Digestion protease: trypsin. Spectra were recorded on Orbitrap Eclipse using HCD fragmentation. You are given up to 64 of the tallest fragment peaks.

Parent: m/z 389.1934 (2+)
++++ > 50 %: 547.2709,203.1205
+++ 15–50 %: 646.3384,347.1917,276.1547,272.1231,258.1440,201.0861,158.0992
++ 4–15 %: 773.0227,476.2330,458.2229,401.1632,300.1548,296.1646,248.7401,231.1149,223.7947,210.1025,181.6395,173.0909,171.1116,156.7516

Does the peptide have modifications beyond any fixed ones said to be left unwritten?
Nope.

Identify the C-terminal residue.
K, that is, lysine.

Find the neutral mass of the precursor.
The m/z less the proton mass (1.00728), all multiplied by 2, is 776.372 Da.

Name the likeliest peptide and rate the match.
MVAEAEK, high

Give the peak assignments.
171.1116 [int VA] | 173.0909 [int AE-CO] | 201.0861 [int AE] | 203.1205 [a2] | 231.1149 [b2] | 258.1440 [y2-H2O] | 272.1231 [int AEA] | 276.1547 [y2] | 300.1548 [int VAE] | 347.1917 [y3] | 401.1632 [int AEAE] | 458.2229 [y4-H2O] | 476.2330 [y4] | 547.2709 [y5] | 646.3384 [y6]

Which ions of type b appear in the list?
b2.

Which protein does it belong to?
Heat shock protein SSA1 (SSA1, P10591), residues 515 to 521; the same sequence is also encoded elsewhere (other genes: 2).